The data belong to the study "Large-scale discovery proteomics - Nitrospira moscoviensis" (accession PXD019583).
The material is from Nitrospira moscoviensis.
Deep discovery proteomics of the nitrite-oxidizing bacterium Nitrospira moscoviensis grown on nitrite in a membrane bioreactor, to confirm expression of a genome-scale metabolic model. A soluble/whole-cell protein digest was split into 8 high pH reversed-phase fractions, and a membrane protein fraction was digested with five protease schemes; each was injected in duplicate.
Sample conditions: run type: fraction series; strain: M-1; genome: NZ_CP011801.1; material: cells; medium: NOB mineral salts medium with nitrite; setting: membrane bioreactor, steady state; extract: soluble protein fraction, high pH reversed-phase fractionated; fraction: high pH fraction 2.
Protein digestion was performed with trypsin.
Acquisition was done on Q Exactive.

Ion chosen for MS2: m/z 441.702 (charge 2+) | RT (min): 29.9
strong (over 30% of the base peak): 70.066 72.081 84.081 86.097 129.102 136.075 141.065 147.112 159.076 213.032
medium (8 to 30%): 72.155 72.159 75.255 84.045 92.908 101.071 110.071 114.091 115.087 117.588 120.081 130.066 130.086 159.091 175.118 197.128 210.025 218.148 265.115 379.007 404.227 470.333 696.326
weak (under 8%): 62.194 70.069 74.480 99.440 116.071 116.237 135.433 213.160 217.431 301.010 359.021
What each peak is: imm(E-H2O) at 84.045, imm(K-NH3) at 84.081, y1-H2O at 129.102, y1-NH3 at 130.086, imm(Y) at 136.075, y1 at 147.112, a2 at 159.076, imm(W) at 159.091, y2 at 218.148, y3 at 404.227, y5 at 696.326
Best match: ADYEWAK - 95%
Modifications: none | Matched intensity: 37% | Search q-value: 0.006 | Source protein: 7-carboxy-7-deazaguanine synthase (queE, A0A0K2G6P4) | Protein's organism: Nitrospira moscoviensis | Neutral mass: 881.389 Da